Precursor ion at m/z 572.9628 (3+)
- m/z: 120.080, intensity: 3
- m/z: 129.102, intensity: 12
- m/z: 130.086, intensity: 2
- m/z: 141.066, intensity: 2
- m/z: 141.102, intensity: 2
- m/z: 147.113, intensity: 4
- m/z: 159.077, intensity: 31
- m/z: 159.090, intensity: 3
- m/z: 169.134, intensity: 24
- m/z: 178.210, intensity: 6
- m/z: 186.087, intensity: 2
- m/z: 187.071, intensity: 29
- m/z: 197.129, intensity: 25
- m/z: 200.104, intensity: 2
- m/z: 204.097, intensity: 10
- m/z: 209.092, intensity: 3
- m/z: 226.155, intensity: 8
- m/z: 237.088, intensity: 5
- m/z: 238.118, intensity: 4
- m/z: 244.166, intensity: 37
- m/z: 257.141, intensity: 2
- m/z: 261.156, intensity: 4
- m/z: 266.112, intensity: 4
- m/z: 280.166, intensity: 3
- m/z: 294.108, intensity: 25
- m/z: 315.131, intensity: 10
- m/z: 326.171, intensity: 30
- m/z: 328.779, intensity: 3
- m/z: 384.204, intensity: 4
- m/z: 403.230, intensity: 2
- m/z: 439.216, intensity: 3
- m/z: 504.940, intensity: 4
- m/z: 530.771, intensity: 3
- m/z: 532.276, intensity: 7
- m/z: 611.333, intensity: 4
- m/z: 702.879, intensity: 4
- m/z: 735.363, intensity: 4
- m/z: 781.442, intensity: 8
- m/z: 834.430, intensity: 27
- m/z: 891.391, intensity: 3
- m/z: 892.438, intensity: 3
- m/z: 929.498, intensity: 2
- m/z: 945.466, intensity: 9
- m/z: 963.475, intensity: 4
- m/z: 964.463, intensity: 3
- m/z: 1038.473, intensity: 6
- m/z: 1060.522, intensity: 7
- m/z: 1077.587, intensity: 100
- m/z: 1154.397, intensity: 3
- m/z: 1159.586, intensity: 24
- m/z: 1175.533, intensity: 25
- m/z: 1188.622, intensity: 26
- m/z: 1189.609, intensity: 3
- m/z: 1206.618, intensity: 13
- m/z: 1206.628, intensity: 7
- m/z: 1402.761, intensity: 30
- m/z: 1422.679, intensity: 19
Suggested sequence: DAQPVEPAQGLHMVPK 99%
Calculated monoisotopic mass: 1715.8665 Da
Mass error: +0.0 ppm
Intensity explained: 60%
Backbone bonds with an ion: 8 of 15
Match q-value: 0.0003
Protein match: ATP-binding cassette sub-family G member 1 (LOC113497134, A0A7E5VW23)
Species: Trichoplusia ni
Observed mass: 1715.867 Da
Matched peaks:
m/z 129.10: y1-H2O+
m/z 130.09: y1-NH3+
m/z 147.11: y1+
m/z 159.08: a2+
m/z 169.13: int(PV-CO)
m/z 186.09: int(QG)
m/z 187.07: b2+
m/z 197.13: int(PV)
m/z 200.10: int(AQ)
m/z 226.16: y2-H2O+
m/z 244.17: y2+
m/z 315.13: b3+
m/z 326.17: int(PVE)
m/z 611.33: y5+
m/z 781.44: y7+
m/z 1077.59: y10+
m/z 1188.62: y11-H2O+
m/z 1189.61: y11-NH3+
m/z 1206.63: y11+
m/z 1402.76: y13+

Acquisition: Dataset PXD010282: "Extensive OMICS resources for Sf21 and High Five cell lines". Organisms in this study: Spodoptera frugiperda and Trichoplusia ni. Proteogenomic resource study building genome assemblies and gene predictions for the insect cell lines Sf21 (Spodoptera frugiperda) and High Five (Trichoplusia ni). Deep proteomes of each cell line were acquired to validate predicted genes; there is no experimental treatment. Recorded for this sample: strain: High Five; material: cells; extract: tryptic peptides, high pH reversed-phase prefractionated; method: MaxQuant Andromeda peak list, HCD FTMS. The protease used was trypsin. Multiply charged fragments may be listed at their singly charged m/z, since the data were charge-deconvoluted.